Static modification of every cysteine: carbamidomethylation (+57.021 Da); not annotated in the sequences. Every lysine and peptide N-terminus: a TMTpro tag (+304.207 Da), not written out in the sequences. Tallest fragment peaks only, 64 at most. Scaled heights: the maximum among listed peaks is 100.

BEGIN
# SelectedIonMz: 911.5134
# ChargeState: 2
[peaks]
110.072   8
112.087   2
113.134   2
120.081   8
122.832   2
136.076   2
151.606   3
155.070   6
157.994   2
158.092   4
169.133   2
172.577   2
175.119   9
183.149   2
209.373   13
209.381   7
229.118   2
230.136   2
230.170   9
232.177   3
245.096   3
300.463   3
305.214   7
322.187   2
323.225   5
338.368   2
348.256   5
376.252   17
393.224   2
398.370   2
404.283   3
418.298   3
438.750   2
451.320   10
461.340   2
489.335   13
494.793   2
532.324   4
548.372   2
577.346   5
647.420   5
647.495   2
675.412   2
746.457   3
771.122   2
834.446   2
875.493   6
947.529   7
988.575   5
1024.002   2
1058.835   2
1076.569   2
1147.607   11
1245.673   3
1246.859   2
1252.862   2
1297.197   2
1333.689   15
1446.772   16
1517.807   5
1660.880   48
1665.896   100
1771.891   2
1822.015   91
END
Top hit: ALWAQ(deam)LQELAAFR
Conf.: high, 99%
Formula: C79[13C]7H133N19[15N]2O22 | Theoretical neutral mass: 1821.0110 Da | Precursor mass error: +0.7 ppm | Explained intensity: 47% | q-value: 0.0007 | Protein's organism: Python bivittatus | Observed mass: 1821.012 Da | Order not shown by the fragments: Q7-E8, L9-A10
Explained peaks: prec at 1822.015 | b1 at 376.252 | y12 at 1446.772 | y11 at 1333.689 | b2 at 489.335 | y10 at 1147.607 | y1 at 175.119 | imm F at 120.081 | cleaved tag at 305.214 | y8 at 947.529 | b5 at 875.493 | y5 at 577.346 | b6 at 988.575 | a1 at 348.256 | a3 at 647.420 | y1-17 at 158.092 | b8 at 1245.673 | b4 at 746.457 | a2 at 461.340 | y2 at 322.187 | y9 at 1076.569 | y3 at 393.224 | y7 at 834.446 | b3 at 675.412 | imm R-17 at 112.087

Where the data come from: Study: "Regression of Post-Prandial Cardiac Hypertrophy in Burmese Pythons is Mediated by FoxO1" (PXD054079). Sample from Python bivittatus. Ventricle lysed in SDS buffer, reduced/alkylated, SP3 digestion with Lys-C/trypsin, TMTpro 16-plex labelling, high-pH reversed-phase fractionation into 12 fractions, nano C18 LC on Q Exactive HF-X, HCD MS2 data-dependent top-15. Sample conditions: material: heart ventricle tissue; mixed: pooled feeding timepoints (TMT multiplex). The enzyme used for digestion was trypsin. Instrument: Q Exactive HF-X. These are deconvoluted peaks, so an ion of higher charge, the precursor included, can appear at its 1+ m/z.